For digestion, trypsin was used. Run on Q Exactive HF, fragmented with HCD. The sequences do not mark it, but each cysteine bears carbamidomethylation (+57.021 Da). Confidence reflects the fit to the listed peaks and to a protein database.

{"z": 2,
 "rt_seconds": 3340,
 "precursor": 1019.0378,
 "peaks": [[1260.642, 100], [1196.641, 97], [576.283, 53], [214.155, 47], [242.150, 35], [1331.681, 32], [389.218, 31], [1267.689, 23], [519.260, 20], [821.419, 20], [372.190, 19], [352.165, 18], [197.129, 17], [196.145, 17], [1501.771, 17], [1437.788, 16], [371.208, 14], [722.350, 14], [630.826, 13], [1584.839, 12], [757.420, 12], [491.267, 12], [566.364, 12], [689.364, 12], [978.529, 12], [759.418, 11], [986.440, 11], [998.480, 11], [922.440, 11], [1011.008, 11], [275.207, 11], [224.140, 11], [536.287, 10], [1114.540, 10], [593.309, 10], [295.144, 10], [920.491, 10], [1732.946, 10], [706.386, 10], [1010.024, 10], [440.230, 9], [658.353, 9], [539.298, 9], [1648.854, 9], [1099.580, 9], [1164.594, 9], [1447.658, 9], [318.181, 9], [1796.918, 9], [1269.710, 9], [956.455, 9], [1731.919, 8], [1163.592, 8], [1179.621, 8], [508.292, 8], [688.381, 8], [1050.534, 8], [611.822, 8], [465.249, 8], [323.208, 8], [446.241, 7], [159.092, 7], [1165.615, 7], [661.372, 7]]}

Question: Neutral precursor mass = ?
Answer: The value is 2036.061 Da, the product of (m/z − 1.00728) and 2.

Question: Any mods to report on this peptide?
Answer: Yes. Present: oxidation on M14.

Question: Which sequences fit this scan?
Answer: QIFFGLAPGWVVNM[Oxidation]ADKK
Match probability: 0.99

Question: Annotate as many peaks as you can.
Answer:
1260.642	y11+
1196.641	y11-CH4SO+
576.283	b5-NH3+
214.155	a2+
242.150	b2+
1331.681	y12+
389.218	b3+
519.260	b4-NH3+
821.419	y7+
372.190	b3-NH3+
352.165	int. FFG
1501.771	y14+
1437.788	y14-CH4SO+
371.208	b3-H2O+
722.350	y6+
630.826	y11++
757.420	y7-CH4SO+
689.364	b6-NH3+
759.418	b7-H2O+
275.207	y2+
224.140	b2-H2O+
536.287	b4+
593.309	b5+
295.144	int. FF
920.491	y8+
706.386	b6+
1010.024	p-H2O++
440.230	int. PGWV
658.353	y6-CH4SO+
539.298	int. PGWVV
1648.854	y15+
1099.580	b10-H2O+
1164.594	y10+ isotope
318.181	int. FGL
1731.919	y16-CH4SO+
1163.592	y10+
508.292	a4+
688.381	b6-H2O+
465.249	int. IFFG
159.092	imm(W)

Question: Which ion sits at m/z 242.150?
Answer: It is b2+ at m/z 242.150: the first 2 residues (QI), charge 1+.

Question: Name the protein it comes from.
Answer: Large ribosomal subunit protein uL15m (MRPL15, Q9P015), residues 264 to 281.